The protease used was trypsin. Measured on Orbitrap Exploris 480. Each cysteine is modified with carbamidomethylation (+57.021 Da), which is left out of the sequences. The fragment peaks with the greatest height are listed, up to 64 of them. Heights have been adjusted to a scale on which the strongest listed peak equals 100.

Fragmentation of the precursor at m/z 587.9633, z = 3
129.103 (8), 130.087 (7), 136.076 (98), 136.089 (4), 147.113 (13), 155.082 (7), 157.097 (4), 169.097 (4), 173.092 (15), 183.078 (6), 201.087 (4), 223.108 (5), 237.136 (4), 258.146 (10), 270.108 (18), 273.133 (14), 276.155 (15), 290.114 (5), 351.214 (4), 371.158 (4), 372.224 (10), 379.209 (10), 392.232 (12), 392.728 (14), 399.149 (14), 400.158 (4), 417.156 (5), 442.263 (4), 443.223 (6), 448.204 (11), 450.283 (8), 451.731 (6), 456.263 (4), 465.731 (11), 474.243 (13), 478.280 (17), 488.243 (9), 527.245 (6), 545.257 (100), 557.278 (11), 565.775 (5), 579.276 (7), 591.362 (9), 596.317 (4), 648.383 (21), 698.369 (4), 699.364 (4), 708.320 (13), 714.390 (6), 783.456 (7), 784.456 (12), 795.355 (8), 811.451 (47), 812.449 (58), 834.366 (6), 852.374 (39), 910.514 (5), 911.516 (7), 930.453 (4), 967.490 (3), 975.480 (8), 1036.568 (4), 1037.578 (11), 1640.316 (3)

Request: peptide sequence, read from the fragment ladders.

Converting the precursor at m/z 587.9633 (3+) to neutral mass gives 1760.868 Da.

y series, read from the C-terminus, starting from water plus a proton (19.018):
y1 147.113: +128.095 = K
y2 276.155: +129.042 = E
y4 448.204: +172.049 = tentatively D + G, order unknown
y5 545.257: +97.053 = P
y6 708.320: +163.063 = Y
y7 795.355: +87.035 = S
y8 852.374: +57.019 = G
End of the y ladder to MH+: 909.50 = a gap, not read here

b ladder, starting at 1.007 for a proton, read from the N-terminus:
b? 379.209: +378.202 = a gap, not read here
b? 478.280: +99.071 = V
b? 591.362: +113.082 = L/I
b? 648.383: +57.021 = G
b? 811.451: +163.068 = Y
b? 910.514: +99.063 = V

That gives <378.202>VLGYVGSYP<172.049>EK; these steps do not settle the rest. Each L may be isoleucine.

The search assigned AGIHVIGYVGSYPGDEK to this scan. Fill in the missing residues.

378.202 Da is AGIH, whose residues add up to 378.202.
172.049 Da is GD, whose residues add up to 172.048.
Total: 1760.873 Da calculated, 1760.868 Da from the precursor.

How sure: firm
What each peak is:
545.257: y5
136.076: imm. Y
811.451: b8
852.374: y8
648.383: b7
270.108: int(PGD)
478.280: b5
276.155: y2
273.133: y5(2+)
399.149: int(PGDE)
147.113: y1
708.320: y6
448.204: y4
258.146: y2-H2O
379.209: b4
591.362: b6
129.103: y1-H2O
795.355: y7
450.283: a5
155.082: int(PG)
130.087: y1-NH3
783.456: a8
834.366: y8-H2O
527.245: y5-H2O
910.514: b9
157.097: int(VG)
1036.568: b11-H2O
351.214: a4
237.136: int(HV)